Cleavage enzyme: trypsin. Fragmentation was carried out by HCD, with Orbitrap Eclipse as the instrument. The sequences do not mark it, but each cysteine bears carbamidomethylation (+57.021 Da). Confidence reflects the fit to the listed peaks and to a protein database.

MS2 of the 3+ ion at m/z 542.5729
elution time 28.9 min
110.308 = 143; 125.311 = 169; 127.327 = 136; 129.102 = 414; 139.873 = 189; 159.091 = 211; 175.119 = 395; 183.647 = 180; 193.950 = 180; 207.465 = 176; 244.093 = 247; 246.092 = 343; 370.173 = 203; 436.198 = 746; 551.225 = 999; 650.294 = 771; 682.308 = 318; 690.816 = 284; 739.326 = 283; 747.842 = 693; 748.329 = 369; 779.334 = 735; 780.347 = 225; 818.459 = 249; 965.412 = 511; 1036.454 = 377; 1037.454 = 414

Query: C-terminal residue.
It is arginine (R).

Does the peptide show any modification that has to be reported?
No, none.

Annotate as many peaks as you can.
175.119 is y1 +R, 436.198 is y3 +TC, 551.225 is y4 +D, 650.294 is y5 +V, 779.334 is y6 +E, 965.412 is y7 +W, 1036.454 is y8 +A, 690.816 is y11^2 +ESK, 747.842 is y12^2 +N, 246.092 is b2 +MN, 682.308 is y11-17^2, 739.326 is y12-17^2, 244.093 is int. NE, 159.091 is imm. W, 1037.454 is y8 13C

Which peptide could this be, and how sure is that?
MNESKAWEVDTCR
Certainty: secure
Alternative assignments: none close

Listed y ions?
y1, y3, y4, y5, y6, y7, y8, y11 and y12.

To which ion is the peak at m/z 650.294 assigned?
m/z 650.294 = y5; the last 5 residues (VDTCR), charge 1+.

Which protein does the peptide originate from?
Coatomer subunit alpha (COPA, P53621), residues 234 to 246.